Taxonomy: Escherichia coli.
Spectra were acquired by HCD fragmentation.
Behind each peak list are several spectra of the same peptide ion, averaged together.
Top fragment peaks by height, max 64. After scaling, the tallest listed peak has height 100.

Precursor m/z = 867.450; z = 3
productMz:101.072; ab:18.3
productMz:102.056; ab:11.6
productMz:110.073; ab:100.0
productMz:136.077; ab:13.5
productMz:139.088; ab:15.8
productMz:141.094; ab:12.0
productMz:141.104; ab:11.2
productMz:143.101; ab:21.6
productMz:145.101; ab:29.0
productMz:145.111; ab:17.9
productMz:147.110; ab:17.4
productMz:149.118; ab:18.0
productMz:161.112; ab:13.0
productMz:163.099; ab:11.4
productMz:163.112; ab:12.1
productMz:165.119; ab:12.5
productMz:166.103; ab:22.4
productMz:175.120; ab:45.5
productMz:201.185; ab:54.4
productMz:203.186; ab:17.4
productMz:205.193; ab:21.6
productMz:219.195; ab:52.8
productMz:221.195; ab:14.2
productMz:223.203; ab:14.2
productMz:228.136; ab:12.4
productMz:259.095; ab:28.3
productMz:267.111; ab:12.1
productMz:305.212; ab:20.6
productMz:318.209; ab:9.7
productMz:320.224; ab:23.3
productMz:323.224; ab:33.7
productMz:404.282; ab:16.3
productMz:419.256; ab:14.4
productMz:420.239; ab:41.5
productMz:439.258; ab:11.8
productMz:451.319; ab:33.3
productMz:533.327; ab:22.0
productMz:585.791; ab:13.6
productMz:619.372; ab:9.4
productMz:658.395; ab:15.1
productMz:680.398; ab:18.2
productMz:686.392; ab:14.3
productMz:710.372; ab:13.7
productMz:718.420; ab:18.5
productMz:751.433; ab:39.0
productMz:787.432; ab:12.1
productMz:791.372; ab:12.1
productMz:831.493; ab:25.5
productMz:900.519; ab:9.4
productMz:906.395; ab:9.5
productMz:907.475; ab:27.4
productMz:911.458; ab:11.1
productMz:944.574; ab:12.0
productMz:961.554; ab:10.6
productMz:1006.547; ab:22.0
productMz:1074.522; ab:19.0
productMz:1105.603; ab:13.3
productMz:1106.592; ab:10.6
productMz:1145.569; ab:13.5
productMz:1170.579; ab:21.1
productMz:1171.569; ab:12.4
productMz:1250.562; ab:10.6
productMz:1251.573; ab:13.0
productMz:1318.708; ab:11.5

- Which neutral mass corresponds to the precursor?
  2599.328 Da, where the mass equals 3 times (m/z − 1.00728).

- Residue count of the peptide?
  The peptide has 17 residues.

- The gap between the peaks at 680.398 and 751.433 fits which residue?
  The distance between the peaks is 71.035, which fits the residue mass of alanine (A), 71.037.

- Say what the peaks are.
  451.319 → y1
911.458 → y5
1074.522 → y6
1145.569 → y7
420.239 → b1
533.327 → b2
680.398 → b3
751.433 → b4
961.554 → b6
1318.708 → b9
439.258 → internal-PLID
102.056 → imm(E)
110.073 → imm(H)
136.077 → imm(Y)
305.212 → whole tag

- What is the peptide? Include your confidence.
  1) [+304.2054]-DIFAPLIDEHAYSDEEK[+304.2054] (prob. 0.99)

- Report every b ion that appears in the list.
  b1, b2, b3, b4, b6 and b9.

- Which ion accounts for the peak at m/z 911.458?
  m/z: 911.458 | Ion: y5 | Description: the last 5 residues (SDEEK), charge 1+

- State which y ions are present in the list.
  y1, y5, y6 and y7.

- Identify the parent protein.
  5'-deoxynucleotidase YfbR (yfbR, P76491), residues 114 to 130.